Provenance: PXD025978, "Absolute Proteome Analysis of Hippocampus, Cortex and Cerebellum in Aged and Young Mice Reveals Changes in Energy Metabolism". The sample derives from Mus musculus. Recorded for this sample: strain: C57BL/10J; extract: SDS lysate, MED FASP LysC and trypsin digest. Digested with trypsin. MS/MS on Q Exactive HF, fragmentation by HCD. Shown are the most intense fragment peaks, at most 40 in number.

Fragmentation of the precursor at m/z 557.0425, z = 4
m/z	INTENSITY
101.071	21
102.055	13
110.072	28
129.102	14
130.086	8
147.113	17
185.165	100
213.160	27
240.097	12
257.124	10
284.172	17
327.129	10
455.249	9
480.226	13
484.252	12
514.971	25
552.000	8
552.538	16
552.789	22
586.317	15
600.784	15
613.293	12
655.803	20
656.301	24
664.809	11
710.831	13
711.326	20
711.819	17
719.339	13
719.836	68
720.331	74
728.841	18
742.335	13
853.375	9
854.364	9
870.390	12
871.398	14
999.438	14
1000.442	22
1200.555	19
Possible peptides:
#1 TRSLPDRTPFHTSLHSGTSK (prob. 60%)
Measured neutral mass: 2224.141 Da
Marked peaks: imm(H) = 110.072; y1-H2O = 129.102; y1-NH3 = 130.086; y1 = 147.113; b8-H2O 2+ = 455.249; parent-H2O 4+ = 552.538; parent-NH3 4+ = 552.789; b10 2+ = 586.317